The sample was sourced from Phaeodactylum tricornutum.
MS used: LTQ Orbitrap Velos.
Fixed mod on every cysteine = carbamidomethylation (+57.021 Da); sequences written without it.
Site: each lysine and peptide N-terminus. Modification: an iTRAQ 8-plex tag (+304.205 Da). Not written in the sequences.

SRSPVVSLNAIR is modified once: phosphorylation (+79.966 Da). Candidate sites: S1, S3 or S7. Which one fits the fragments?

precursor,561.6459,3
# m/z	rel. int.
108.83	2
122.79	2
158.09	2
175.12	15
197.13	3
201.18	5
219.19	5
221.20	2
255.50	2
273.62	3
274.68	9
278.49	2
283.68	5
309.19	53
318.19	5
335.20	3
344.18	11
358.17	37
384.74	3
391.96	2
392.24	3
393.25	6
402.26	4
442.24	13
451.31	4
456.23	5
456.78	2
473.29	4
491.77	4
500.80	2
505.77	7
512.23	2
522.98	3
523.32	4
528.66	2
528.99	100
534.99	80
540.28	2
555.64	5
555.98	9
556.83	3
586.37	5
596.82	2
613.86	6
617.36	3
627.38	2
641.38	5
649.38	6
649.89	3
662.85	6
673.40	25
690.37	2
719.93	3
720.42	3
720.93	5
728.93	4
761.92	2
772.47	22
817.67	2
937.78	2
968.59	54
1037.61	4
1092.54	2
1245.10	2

The site is S3, that is, SRS(ph)PVVSLNAIR. b2^2+ at 274.68 and b1 at 392.24 can be matched with the modification on S3, but not with it on S1. The ions b3^2+ at 358.17, y6 at 673.40 and y9 at 968.59 fit S3 and not S7.

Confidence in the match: confident
What each peak is: 158.09 (y1-17); 175.12 (y1); 197.13 (int(PV)); 274.68 (b2^2+); 309.19 (b3-98^2+); 358.17 (b3^2+); 392.24 (b1); 456.23 (b5^2+); 456.78 (b6-98^2+); 473.29 (y4); 505.77 (b6^2+); 528.99 (parent-98^3+); 540.28 (b7-18^2+); 555.64 (parent-18^3+); 555.98 (parent-17^3+); 556.83 (b8-98^2+); 586.37 (y5); 596.82 (b8-18^2+); 613.86 (b9-98^2+); 617.36 (b3-98); 649.38 (b10-98^2+); 649.89 (b10-98^2+ iso1); 662.85 (b9^2+); 673.40 (y6); 772.47 (y7); 968.59 (y9); 1037.61 (y10-98)